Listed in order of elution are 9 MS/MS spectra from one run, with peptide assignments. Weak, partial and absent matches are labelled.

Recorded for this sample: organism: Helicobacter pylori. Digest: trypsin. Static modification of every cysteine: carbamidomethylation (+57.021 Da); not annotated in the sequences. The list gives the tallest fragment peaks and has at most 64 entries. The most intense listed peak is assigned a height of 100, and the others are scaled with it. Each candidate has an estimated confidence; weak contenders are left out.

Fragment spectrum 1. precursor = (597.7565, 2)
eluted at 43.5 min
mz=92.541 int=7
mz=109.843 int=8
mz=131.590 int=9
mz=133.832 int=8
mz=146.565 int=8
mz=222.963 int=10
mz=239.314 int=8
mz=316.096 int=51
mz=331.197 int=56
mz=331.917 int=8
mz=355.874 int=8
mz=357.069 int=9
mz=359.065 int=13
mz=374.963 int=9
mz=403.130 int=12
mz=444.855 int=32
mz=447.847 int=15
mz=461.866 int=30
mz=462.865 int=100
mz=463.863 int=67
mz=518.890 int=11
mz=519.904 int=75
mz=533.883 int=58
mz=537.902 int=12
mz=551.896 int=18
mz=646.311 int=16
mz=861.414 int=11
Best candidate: EGM(ox)SQSNNPSK (confidence 90%)
PTMs: oxidation on M3
Theoretical neutral mass: 1193.4983 Da
Error: +0.2 ppm
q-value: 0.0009
Source protein: Urease subunit beta (ureB, P69996)
Matched peaks: 316.096 is b3-H2O+ | 331.197 is y3+ | 403.130 is b4-H2O+ | 646.311 is y6+ | 861.414 is y8+

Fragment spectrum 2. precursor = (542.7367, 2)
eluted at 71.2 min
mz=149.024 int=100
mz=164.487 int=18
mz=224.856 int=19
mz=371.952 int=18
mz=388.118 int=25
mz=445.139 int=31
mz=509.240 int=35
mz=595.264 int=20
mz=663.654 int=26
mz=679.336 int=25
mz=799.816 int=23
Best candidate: EEM(ox)GLTNM(ox)K (confidence 90%)
PTMs: oxidation on M3 and oxidation on M8
Theoretical neutral mass: 1083.4576 Da
Error: +1.1 ppm
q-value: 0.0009
Source protein: Phosphoenolpyruvate synthase (ppsA, P56070)
Matched peaks: 388.118 is b3-H2O+ | 445.139 is b4-H2O+ | 509.240 is y4+ | 679.336 is y6+

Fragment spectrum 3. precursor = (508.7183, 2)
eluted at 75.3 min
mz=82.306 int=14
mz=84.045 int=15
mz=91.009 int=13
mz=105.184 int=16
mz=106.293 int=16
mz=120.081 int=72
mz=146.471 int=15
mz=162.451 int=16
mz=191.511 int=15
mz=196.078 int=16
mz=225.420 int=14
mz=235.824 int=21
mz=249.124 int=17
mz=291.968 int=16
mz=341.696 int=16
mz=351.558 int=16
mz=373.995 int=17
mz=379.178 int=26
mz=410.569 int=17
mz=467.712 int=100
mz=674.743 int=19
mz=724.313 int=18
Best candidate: QTFNM(ox)GM(ox)R (confidence 60%)
Matched peaks: 84.045 is imm Q-NH3 | 120.081 is imm F | 379.178 is y3+

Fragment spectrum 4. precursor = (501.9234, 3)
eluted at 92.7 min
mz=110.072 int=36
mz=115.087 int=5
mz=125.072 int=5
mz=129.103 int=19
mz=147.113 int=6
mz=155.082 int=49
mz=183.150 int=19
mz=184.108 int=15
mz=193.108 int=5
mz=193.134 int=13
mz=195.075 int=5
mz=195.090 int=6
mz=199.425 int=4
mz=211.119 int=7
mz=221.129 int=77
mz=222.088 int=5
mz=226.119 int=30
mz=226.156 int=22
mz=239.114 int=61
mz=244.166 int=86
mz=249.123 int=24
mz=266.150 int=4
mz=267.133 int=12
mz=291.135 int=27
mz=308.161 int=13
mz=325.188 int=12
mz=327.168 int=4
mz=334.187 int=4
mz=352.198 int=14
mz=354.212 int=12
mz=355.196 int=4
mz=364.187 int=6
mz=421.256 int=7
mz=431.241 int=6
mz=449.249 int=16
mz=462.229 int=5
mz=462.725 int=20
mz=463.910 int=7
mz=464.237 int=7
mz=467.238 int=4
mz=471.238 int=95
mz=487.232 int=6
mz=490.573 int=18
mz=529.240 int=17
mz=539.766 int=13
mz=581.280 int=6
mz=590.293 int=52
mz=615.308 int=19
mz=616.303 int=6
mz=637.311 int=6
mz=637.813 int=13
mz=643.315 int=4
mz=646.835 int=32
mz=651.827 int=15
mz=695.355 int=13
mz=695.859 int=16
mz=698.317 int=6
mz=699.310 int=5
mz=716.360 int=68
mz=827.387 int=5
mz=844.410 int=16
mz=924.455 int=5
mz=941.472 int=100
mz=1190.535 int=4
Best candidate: NPLTHPQTNEQPK (confidence 99%)
PTMs: none
Theoretical neutral mass: 1502.7478 Da
Error: +0.4 ppm
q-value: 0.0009
Matched peaks: 110.072 is imm H | 129.103 is y1-H2O+ | 147.113 is y1+ | 184.108 is a2+ | 195.075 is b2-NH3+ | 211.119 is internal TH-CO | 226.119 is internal PQ | 226.156 is y2-H2O+ | 239.114 is internal TH | 244.166 is y2+ | 308.161 is y5++ | 325.188 is b3+ | 327.168 is internal PQT | 334.187 is internal LTH-H2O | 352.198 is internal LTH | 354.212 is y3-H2O+ | 355.196 is y3-NH3+ | 449.249 is internal PLTH | 462.229 is y8-H2O++ | 462.725 is y8-NH3++ | 463.910 is y12+++ | 471.238 is y8++ | 539.766 is y9++ | 581.280 is y10-H2O++ | 590.293 is y10++ | 615.308 is y5+ | 643.315 is b6-NH3+ | 646.835 is y11++ | 695.355 is y12++ | 695.859 is y12++ M+1 | 716.360 is y6+ | 827.387 is y7-NH3+ | 844.410 is y7+ | 924.455 is y8-NH3+ | 941.472 is y8+

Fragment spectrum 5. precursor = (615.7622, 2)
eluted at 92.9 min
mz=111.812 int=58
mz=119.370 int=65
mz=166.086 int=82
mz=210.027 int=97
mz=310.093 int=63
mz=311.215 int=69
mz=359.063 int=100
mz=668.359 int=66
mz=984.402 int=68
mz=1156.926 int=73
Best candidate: VM(ox)M(ox)TNCDSIK (confidence 60%)
Matched peaks: 984.402 is y8+

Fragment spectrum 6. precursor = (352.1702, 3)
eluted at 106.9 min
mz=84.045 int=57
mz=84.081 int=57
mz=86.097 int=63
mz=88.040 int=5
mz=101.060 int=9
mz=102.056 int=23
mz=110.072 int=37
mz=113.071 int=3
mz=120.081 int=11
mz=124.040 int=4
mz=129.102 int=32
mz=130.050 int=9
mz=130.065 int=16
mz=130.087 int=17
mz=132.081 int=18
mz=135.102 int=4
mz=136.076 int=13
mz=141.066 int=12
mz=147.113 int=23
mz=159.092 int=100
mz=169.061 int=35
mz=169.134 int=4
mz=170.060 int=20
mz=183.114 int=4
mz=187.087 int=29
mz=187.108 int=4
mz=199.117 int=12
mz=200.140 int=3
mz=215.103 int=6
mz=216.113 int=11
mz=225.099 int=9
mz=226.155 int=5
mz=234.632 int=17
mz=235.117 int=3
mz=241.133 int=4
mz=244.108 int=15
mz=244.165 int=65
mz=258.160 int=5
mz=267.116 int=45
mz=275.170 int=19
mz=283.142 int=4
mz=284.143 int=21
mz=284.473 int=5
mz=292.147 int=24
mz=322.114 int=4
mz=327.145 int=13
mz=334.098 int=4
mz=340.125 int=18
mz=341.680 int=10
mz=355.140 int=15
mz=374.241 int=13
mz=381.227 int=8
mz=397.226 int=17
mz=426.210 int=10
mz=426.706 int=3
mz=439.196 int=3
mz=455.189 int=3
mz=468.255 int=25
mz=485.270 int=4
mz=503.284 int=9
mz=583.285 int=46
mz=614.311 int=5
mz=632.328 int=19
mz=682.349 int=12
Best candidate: EGWVDSHPK (confidence 99%)
PTMs: none
Theoretical neutral mass: 1053.4880 Da
Error: +0.8 ppm
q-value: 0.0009
Matched peaks: 84.045 is imm E-H2O | 84.081 is imm K-NH3 | 88.040 is imm D | 102.056 is a1+ | 110.072 is imm H | 129.102 is y1-H2O+ | 130.087 is y1-NH3+ | 147.113 is y1+ | 159.092 is imm W | 169.061 is b2-H2O+ | 187.108 is internal VD-CO | 215.103 is internal VD | 216.113 is internal GW-CO | 225.099 is internal SH | 226.155 is y2-H2O+ | 234.632 is y4++ | 235.117 is internal HP | 244.108 is internal GW | 244.165 is y2+ | 283.142 is y5-H2O++ | 292.147 is y5++ | 322.114 is internal DSH-H2O | 340.125 is internal DSH | 341.680 is y6++ | 355.140 is b3-H2O+ | 381.227 is y3+ | 426.210 is y7-NH3++ | 439.196 is internal VDSH | 468.255 is y4+ | 583.285 is y5+ | 682.349 is y6+

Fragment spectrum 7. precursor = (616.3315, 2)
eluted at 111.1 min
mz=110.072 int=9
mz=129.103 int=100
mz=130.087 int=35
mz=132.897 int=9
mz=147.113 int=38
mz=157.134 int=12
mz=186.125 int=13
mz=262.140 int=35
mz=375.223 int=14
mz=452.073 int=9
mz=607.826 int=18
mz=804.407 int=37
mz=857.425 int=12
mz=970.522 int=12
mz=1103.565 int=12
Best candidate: KGEITQAELDK (confidence 99%)
PTMs: none
Theoretical neutral mass: 1230.6456 Da
Error: +2.3 ppm
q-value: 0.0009
Source protein: Zinc protease PqqE (pqqE, O25656)
Matched peaks: 129.103 is y1-H2O+ | 130.087 is y1-NH3+ | 147.113 is y1+ | 186.125 is b2+ | 262.140 is y2+ | 375.223 is y3+ | 607.826 is p-NH3++ | 804.407 is y7+ | 857.425 is b8+ | 970.522 is b9+ | 1103.565 is y10+

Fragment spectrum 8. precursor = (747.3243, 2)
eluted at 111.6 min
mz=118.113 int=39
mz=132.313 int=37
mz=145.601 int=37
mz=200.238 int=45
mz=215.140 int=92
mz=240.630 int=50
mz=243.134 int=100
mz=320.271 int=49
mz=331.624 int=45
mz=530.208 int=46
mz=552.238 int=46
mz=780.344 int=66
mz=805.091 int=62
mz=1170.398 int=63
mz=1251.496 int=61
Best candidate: IEDNNQLDM(ox)EEK (confidence 90%)
PTMs: oxidation on M9
Theoretical neutral mass: 1492.6352 Da
Error: -0.7 ppm
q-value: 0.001
Matched peaks: 215.140 is a2+ | 243.134 is b2+ | 552.238 is y4+ | 780.344 is y6+ | 1251.496 is y10+

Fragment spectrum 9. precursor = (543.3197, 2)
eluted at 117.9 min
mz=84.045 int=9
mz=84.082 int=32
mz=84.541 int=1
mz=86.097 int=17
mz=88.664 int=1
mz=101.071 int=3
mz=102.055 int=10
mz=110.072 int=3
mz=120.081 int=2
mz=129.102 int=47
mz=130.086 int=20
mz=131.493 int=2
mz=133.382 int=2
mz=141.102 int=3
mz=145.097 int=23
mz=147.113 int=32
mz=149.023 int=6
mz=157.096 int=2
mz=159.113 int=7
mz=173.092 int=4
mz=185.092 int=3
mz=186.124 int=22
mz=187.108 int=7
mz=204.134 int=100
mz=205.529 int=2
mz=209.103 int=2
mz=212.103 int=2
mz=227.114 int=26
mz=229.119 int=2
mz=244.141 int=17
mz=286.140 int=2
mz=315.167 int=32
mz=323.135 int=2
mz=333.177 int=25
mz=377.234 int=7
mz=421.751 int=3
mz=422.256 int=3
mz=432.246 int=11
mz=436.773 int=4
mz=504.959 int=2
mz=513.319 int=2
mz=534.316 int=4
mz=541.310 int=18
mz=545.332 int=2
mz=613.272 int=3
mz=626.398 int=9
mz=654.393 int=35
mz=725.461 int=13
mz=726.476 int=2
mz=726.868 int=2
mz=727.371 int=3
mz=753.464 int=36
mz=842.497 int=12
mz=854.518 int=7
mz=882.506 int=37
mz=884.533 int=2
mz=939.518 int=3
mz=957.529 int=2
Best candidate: SRPSIIVEGK (confidence 99%)
PTMs: none
Theoretical neutral mass: 1084.6241 Da
Error: +0.7 ppm
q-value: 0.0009
Matched peaks: 84.045 is imm E-H2O | 84.082 is imm K-NH3 | 86.097 is imm L/I | 102.055 is imm E | 129.102 is y1-H2O+ | 130.086 is y1-NH3+ | 147.113 is y1+ | 157.096 is internal PS-CO | 185.092 is internal PS | 186.124 is y2-H2O+ | 187.108 is y2-NH3+ | 204.134 is y2+ | 227.114 is b2-NH3+ | 229.119 is internal VE | 244.141 is b2+ | 286.140 is internal VEG | 315.167 is y3-H2O+ | 333.177 is y3+ | 377.234 is b7++ | 421.751 is y8++ | 432.246 is y4+ | 534.316 is p-H2O++ | 541.310 is b5+ | 545.332 is y5+ | 626.398 is a6+ | 654.393 is b6+ | 753.464 is b7+ | 842.497 is y8+ | 882.506 is b8+ | 939.518 is b9+